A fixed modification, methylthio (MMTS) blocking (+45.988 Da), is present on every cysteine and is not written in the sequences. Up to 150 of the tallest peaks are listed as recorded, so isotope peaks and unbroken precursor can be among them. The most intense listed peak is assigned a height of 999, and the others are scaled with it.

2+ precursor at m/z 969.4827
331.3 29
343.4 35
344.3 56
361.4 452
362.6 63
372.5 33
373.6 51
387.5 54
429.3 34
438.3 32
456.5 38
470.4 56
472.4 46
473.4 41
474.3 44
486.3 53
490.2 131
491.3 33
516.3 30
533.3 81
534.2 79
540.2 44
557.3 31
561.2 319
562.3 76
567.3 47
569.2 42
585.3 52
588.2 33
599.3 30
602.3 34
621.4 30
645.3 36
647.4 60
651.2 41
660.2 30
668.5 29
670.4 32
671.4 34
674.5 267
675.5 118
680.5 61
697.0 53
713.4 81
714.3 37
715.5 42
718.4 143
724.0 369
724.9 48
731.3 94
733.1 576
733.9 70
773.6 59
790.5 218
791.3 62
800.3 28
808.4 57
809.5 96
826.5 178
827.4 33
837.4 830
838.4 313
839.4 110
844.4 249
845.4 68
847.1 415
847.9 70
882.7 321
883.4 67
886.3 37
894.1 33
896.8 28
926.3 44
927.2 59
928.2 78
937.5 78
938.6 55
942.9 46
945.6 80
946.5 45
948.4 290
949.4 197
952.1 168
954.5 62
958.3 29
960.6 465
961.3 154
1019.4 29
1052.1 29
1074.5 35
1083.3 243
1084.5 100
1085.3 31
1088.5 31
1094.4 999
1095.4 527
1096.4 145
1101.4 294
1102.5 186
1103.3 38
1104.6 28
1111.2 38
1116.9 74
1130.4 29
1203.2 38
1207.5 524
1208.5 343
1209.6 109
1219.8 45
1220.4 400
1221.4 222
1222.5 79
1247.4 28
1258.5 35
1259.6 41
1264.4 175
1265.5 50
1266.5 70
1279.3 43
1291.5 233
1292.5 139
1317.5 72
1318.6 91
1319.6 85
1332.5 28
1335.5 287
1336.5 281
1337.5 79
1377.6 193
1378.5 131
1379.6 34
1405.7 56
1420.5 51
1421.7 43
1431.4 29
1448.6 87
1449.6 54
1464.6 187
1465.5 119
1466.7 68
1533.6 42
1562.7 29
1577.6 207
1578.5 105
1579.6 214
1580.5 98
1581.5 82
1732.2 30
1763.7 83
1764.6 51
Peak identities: y2 (361.4); y3 (490.2); y4 (561.2); y5 (674.5); y6 (837.4); y8 (1094.4); y9 (1207.5); y10 (1335.5); y11 (1464.6); y11^2 (733.1); y12 (1579.6); y12^2 (790.5); y13^2 (847.1); b7 (731.3); b8 (844.4); b10 (1101.4); b11 (1264.4); b12 (1377.6); b13 (1448.6); b14 (1577.6); y7-H2O (948.4); y10-NH3 (1318.6); y12-NH3 (1562.7); b6-H2O (585.3); b7-H2O (713.4); b9-H2O (954.5); b11-NH3 (1247.4); y14^2 or b15^2 (882.7); y14 or b15 (1763.7); precursor-H2O^2 (960.6); y2 iso1 (362.6); y3 iso1 (491.3); y4 iso1 (562.3); y5 iso1 (675.5); y6 iso1 (838.4); b8 iso1 (845.4); y7-H2O iso1 (949.4); y8 iso1 (1095.4); b10 iso1 (1102.5); y9 iso1 (1208.5); b11 iso1 (1265.5); y10-NH3 iso1 (1319.6); y10 iso1 (1336.5); b12 iso1 (1378.5); b13 iso1 (1449.6); y11 iso1 (1465.5); b14 iso1 (1578.5); y12 iso1 (1580.5)
Proposed sequence: SSALDEQLKEYIAEWR
Confidence: 0.99
Mods: none
Theoretical neutral mass: 1936.9531 Da
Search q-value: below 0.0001
From protein: Troponin T (BEMITA_LOCUS5812, A0A9P0C9B1)
Protein's organism: Bemisia tabaci

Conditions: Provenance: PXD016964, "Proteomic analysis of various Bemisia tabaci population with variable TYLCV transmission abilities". Species: Bemisia tabaci. Sample conditions: material: whole adult insects; medium: cotton seedlings. Enzyme used for proteolysis: trypsin. The instrument used was LTQ Orbitrap Velos. MS2 resolution: low (0.5 m/z tolerance).